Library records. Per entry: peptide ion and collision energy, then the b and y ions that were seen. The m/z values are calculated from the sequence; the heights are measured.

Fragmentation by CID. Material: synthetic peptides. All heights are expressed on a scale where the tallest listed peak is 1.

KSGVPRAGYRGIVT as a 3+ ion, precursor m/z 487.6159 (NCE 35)
216.134 ... 0.002 <b2>
219.134 ... 0.002 <y2>
273.156 ... 0.001 <b3>
273.174 ... 0.001 <y5^2+>
313.193 ... 0.002 <b6^2+>
332.218 ... 0.001 <y3>
348.711 ... 0.001 <b7^2+>
372.224 ... 0.002 <b4>
377.222 ... 0.001 <b8^2+>
389.239 ... 0.001 <y4>
418.735 ... 0.001 <y8^2+>
496.785 ... 0.001 <y9^2+>
536.804 ... 0.002 <b10^2+>
545.312 ... 0.035 <y10^2+>
545.341 ... 0.035 <y5>
565.315 ... 0.001 <b11^2+>
594.846 ... 0.004 <y11^2+>
621.857 ... 0.002 <b12^2+>
623.357 ... 0.098 <y12^2+>
625.378 ... 0.004 <b6>
666.873 ... 1.000 <y13^2+>
696.415 ... 0.001 <b7>
708.404 ... 0.001 <y6>
765.425 ... 0.001 <y7>
836.462 ... 0.004 <y8>
1072.601 ... 0.001 <b10>
1089.616 ... 0.001 <y10>

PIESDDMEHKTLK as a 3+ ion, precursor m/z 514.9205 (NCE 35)
147.113 ... 0.018 <y1>
181.126 ... 0.029 <y3^2+>
211.144 ... 0.205 <b2>
245.173 ... 0.019 <y4^2+>
260.197 ... 0.030 <y2>
313.703 ... 0.134 <y5^2+>
340.187 ... 0.079 <b3>
361.245 ... 0.063 <y3>
378.224 ... 0.024 <y6^2+>
427.219 ... 0.039 <b4>
443.744 ... 0.290 <y7^2+>
489.340 ... 0.126 <y4>
501.258 ... 0.301 <y8^2+>
527.711 ... 0.028 <b9^2+>
542.246 ... 0.120 <b5>
558.771 ... 0.043 <y9^2+>
591.758 ... 0.069 <b10^2+>
602.287 ... 0.162 <y10^2+>
626.398 ... 0.098 <y5>
642.282 ... 0.143 <b11^2+>
666.809 ... 1.000 <y11^2+>
698.824 ... 0.135 <b12^2+>
723.351 ... 0.473 <y12^2+>
755.441 ... 0.056 <y6>
788.313 ... 0.089 <b7>
886.482 ... 0.039 <y7>
917.356 ... 0.027 <b8>
1001.508 ... 0.012 <y8>
1054.415 ... 0.003 <b9>
1116.535 ... 0.004 <y9>
1182.510 ... 0.007 <b10>
1203.567 ... 0.005 <y10>
1283.557 ... 0.001 <b11>

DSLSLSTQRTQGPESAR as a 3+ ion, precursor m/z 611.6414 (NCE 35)
175.119 ... 0.009 <y1>
203.066 ... 0.026 <b2>
231.619 ... 0.005 <y4^2+>
246.156 ... 0.008 <y2>
280.145 ... 0.054 <y5^2+>
308.656 ... 0.014 <y6^2+>
316.150 ... 0.042 <b3>
333.188 ... 0.021 <y3>
372.685 ... 0.013 <y7^2+>
403.182 ... 0.090 <b4>
423.209 ... 0.030 <y8^2+>
462.231 ... 0.022 <y4>
494.757 ... 0.109 <b9^2+>
501.260 ... 0.140 <y9^2+>
516.266 ... 0.128 <b5>
545.280 ... 0.164 <b10^2+>
559.283 ... 0.098 <y5>
565.289 ... 0.208 <y10^2+>
616.305 ... 0.151 <y6>
637.820 ... 0.103 <b12^2+>
659.329 ... 1.000 <y12^2+>
686.347 ... 0.074 <b13^2+>
704.346 ... 0.032 <b7>
715.871 ... 0.358 <y13^2+>
744.363 ... 0.086 <y7>
750.868 ... 0.115 <b14^2+>
759.387 ... 0.917 <y14^2+>
794.384 ... 0.048 <b15^2+>
815.929 ... 0.238 <y15^2+>
829.903 ... 0.014 <b16^2+>
832.405 ... 0.032 <b8>
845.411 ... 0.094 <y8>
859.445 ... 0.025 <y16^2+>
988.506 ... 0.023 <b9>
1001.512 ... 0.003 <y9>
1089.553 ... 0.012 <b10>
1217.612 ... 0.005 <b11>
1274.634 ... 0.012 <b12>

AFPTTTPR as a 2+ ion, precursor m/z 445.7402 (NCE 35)
175.119 ... 0.009 <y1>
219.113 ... 0.050 <b2>
272.172 ... 0.005 <y2>
288.161 ... 0.001 <y5^2+>
316.166 ... 0.005 <b3>
336.687 ... 1.000 <y6^2+>
373.219 ... 0.009 <y3>
410.222 ... 0.003 <y7^2+>
417.213 ... 0.012 <b4>
474.267 ... 0.017 <y4>
518.261 ... 0.004 <b5>
575.315 ... 0.008 <y5>
619.309 ... 0.006 <b6>
672.367 ... 0.155 <y6>
716.361 ... 0.006 <b7>
819.436 ... 0.001 <y7>

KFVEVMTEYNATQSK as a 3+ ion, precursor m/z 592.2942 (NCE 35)
188.123 ... 0.003 <b3^2+>
232.129 ... 0.004 <y4^2+>
234.145 ... 0.253 <y2>
276.171 ... 0.026 <b2>
302.179 ... 0.007 <b5^2+>
324.669 ... 0.074 <y6^2+>
362.203 ... 0.160 <y3>
367.699 ... 0.058 <b6^2+>
375.239 ... 0.065 <b3>
406.201 ... 0.381 <y7^2+>
418.223 ... 0.197 <b7^2+>
463.251 ... 0.801 <y4>
470.722 ... 0.109 <y8^2+>
482.744 ... 0.238 <b8^2+>
504.282 ... 0.136 <b4>
521.246 ... 0.406 <y9^2+>
534.288 ... 0.688 <y5>
564.276 ... 0.690 <b9^2+>
603.350 ... 0.425 <b5>
621.297 ... 0.532 <b10^2+>
636.300 ... 0.047 <y11^2+>
648.331 ... 1.000 <y6>
656.816 ... 0.851 <b11^2+>
700.822 ... 0.390 <y12^2+>
707.340 ... 0.283 <b12^2+>
734.391 ... 0.446 <b6>
750.356 ... 0.033 <y13^2+>
771.369 ... 0.654 <b13^2+>
811.394 ... 0.655 <y7>
814.885 ... 0.402 <b14^2+>
823.890 ... 0.032 <y14^2+>
835.438 ... 0.140 <b7>
940.437 ... 0.169 <y8>
964.481 ... 0.540 <b8>
1041.485 ... 0.122 <y9>
1127.544 ... 0.062 <b9>
1172.525 ... 0.002 <y10>
1241.587 ... 0.008 <b10>
1312.624 ... 0.007 <b11>
1413.672 ... 0.008 <b12>

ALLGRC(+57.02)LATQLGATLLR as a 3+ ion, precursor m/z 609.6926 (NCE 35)
175.119 ... 0.016 <y1>
185.128 ... 0.014 <b2>
201.147 ... 0.015 <y3^2+>
256.171 ... 0.011 <b5^2+>
287.190 ... 0.007 <y5^2+>
288.203 ... 0.060 <y2>
298.213 ... 0.017 <b3>
336.187 ... 0.001 <b6^2+>
355.234 ... 0.013 <b4>
372.242 ... 0.041 <y7^2+>
401.287 ... 0.097 <y3>
428.247 ... 0.033 <b8^2+>
436.272 ... 0.037 <y8^2+>
478.771 ... 0.081 <b9^2+>
486.795 ... 0.072 <y9^2+>
502.335 ... 0.144 <y4>
511.335 ... 0.033 <b5>
522.314 ... 0.134 <y10^2+>
542.800 ... 0.383 <b10^2+>
573.372 ... 0.151 <y5>
578.856 ... 0.092 <y11^2+>
599.342 ... 0.825 <b11^2+>
627.853 ... 0.106 <b12^2+>
630.393 ... 1.000 <y6>
663.372 ... 0.137 <b13^2+>
671.366 ... 0.048 <b6>
713.895 ... 0.094 <b14^2+>
743.477 ... 0.249 <y7>
765.433 ... 0.083 <y14^2+>
770.437 ... 0.095 <b15^2+>
784.450 ... 0.126 <b7>
821.975 ... 0.113 <y15^2+>
826.979 ... 0.071 <b16^2+>
855.487 ... 0.094 <b8>
871.536 ... 0.047 <y8>
878.517 ... 0.023 <y16^2+>
956.535 ... 0.033 <b9>
972.584 ... 0.025 <y9>
1043.621 ... 0.023 <y10>
1084.593 ... 0.036 <b10>
1156.705 ... 0.001 <y11>
1197.677 ... 0.002 <b11>
1316.735 ... 0.001 <y12>

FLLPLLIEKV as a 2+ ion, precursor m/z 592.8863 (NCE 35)
246.181 ... 0.037 <y2>
261.160 ... 0.471 <b2>
301.200 ... 0.009 <y5^2+>
374.244 ... 0.263 <b3>
375.224 ... 0.079 <y3>
406.268 ... 0.029 <y7^2+>
462.810 ... 0.258 <y8^2+>
471.297 ... 0.014 <b4>
488.308 ... 0.060 <y4>
519.352 ... 0.008 <y9^2+>
534.347 ... 0.028 <b9^2+>
584.381 ... 0.040 <b5>
601.392 ... 0.020 <y5>
697.465 ... 0.122 <b6>
714.476 ... 0.008 <y6>
810.549 ... 0.078 <b7>
811.529 ... 1.000 <y7>
924.613 ... 0.468 <y8>
939.591 ... 0.076 <b8>
1037.697 ... 0.011 <y9>
1067.686 ... 0.017 <b9>